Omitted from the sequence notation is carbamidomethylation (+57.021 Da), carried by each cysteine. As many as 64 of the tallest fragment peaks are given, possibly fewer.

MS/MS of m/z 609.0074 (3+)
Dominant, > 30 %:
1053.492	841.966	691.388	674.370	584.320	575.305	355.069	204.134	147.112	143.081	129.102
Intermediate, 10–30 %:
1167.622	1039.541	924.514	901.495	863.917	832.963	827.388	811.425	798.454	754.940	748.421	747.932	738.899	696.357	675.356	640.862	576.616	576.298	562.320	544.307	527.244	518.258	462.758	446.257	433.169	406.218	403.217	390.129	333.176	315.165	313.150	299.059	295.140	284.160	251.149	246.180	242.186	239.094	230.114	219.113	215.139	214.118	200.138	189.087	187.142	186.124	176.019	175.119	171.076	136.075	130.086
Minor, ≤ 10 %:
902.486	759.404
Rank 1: AASTLTIKDLHVEIEGK - confident
Mods: none
Molecular formula: C80H137N21O27
Monoisotopic mass: 1823.9993 Da
Precursor mass error: +0.6 ppm
Cleavages seen: 15 of 16
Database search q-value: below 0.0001
Source protein: YurY (BATR1942_14270, A0ABN3ZCF9)
Fragment matches: y1 (147.112); y2 (204.134); y3 (333.176); y4 (446.257); y5 (575.305); y6 (674.370); y7 (811.425); y7^2 (406.218); y8 (924.514); y8^2 (462.758); y9 (1039.541); y10 (1167.622); y10^2 (584.320); y11^2 (640.862); y12^2 (691.388); y13^2 (747.932); y14^2 (798.454); y15^2 (841.966); b2 (143.081); b3 (230.114); b9 (901.495); y1-18 (129.102); y1-17 (130.086); y2-18 (186.124); y3-18 (315.165); y15-18^2 (832.963); b4-18 (313.150); ST-18 internal (171.076); TL-28 internal (187.142); ST internal (189.087); TL internal (215.139); IK internal (242.186); LH internal (251.149); STLT internal (403.217)

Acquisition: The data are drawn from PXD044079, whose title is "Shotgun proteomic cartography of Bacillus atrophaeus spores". The sample was taken from Bacillus atrophaeus ATCC 9372. Spore proteins briefly migrated on SDS-PAGE, excised as a single band, trypsin digested, and analysed by LC-MS/MS on a Q Exactive HF. Conditions of this sample: strain: ATCC 9372; material: spores; extract: SDS-PAGE single band, trypsin digest. Proteins were subjected to digestion with trypsin. For these measurements the instrument was Q Exactive HF.